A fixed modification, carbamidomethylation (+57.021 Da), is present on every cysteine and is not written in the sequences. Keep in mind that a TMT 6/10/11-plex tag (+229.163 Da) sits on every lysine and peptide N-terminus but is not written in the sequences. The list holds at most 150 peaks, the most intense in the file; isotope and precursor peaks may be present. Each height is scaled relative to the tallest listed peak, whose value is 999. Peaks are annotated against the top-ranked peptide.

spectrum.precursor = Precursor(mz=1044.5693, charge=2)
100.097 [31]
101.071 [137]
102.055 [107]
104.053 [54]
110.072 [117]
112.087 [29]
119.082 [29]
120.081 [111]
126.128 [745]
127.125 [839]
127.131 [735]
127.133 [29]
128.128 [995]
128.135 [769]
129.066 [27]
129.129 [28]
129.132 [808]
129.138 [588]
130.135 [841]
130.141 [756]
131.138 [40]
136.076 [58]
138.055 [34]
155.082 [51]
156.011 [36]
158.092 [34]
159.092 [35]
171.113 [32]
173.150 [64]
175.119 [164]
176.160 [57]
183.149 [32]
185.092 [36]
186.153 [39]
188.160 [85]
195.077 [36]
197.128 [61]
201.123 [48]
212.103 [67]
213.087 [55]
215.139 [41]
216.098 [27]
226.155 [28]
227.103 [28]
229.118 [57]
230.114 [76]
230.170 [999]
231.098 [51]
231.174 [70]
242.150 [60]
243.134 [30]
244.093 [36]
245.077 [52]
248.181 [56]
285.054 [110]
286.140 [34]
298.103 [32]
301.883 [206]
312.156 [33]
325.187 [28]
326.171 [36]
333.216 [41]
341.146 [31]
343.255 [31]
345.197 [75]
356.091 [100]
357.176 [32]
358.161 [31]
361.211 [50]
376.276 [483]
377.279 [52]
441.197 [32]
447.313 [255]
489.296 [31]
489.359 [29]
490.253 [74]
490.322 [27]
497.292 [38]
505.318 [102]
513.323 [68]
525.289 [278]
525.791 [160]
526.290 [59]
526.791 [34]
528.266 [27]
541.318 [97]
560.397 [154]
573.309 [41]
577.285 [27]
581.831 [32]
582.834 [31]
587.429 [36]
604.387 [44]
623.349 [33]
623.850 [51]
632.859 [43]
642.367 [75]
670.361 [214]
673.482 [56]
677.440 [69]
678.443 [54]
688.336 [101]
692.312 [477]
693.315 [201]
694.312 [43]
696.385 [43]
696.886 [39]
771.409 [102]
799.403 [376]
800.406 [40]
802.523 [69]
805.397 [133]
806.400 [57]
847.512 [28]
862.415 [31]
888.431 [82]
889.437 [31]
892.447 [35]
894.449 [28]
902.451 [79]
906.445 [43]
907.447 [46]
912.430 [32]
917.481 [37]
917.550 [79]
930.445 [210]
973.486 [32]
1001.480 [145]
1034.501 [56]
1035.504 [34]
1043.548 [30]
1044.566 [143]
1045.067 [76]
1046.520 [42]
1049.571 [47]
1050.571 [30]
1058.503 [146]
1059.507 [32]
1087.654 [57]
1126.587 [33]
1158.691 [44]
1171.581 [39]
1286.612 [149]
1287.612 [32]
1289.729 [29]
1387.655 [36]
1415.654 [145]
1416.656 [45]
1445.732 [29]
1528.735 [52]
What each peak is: 376.276 is y(1) | 447.313 is y(2) | 560.397 is y(3) | 673.482 is y(4) | 802.523 is y(5) | 917.550 is y(6) | 1087.654 is y(8) | 1158.691 is y(9) | 1289.729 is y(10) | 541.318 is b(3) | 670.361 is b(4) | 799.403 is b(5) | 930.445 is b(6) | 1001.480 is b(7) | 1058.503 is b(8) | 1171.581 is b(9) | 1286.612 is b(10) | 1415.654 is b(11) | 1528.735 is b(12) | 912.430 is b(6)-H2O | 513.323 is a(3) | 642.367 is a(4) | 771.409 is a(5) | 902.451 is a(6) | 973.486 is a(7) | 1387.655 is a(11) | 1044.566 is precursor++ | 242.150 is int(AGL) | 286.140 is int(GLD) | 357.176 is int(AGLD) | 358.161 is int(LDE) | 102.055 is imm(E) | 104.053 is imm(M) | 230.170 is cleaved tag | 126.128 is tag reporter | 127.125 is tag reporter | 127.131 is tag reporter | 127.133 is tag reporter | 128.128 is tag reporter | 128.135 is tag reporter | 129.129 is tag reporter | 129.132 is tag reporter | 129.138 is tag reporter | 130.135 is tag reporter | 130.141 is tag reporter | 131.138 is tag reporter | 231.174 is cleaved tag isotope | 377.279 is y(1) isotope | 800.406 is b(5) isotope | 1045.067 is precursor++ isotope | 1059.507 is b(8) isotope | 1287.612 is b(10) isotope | 1416.656 is b(11) isotope
Hits: {"N(-17.03)LTEEMAGLDEIIAK": 0.70}
Precursor neutral mass: 2087.124 Da

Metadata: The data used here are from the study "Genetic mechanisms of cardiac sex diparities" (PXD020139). Source organism: Mus musculus. Digestion was done with trypsin. MS2 spectra: HCD, acquired on Q Exactive HF.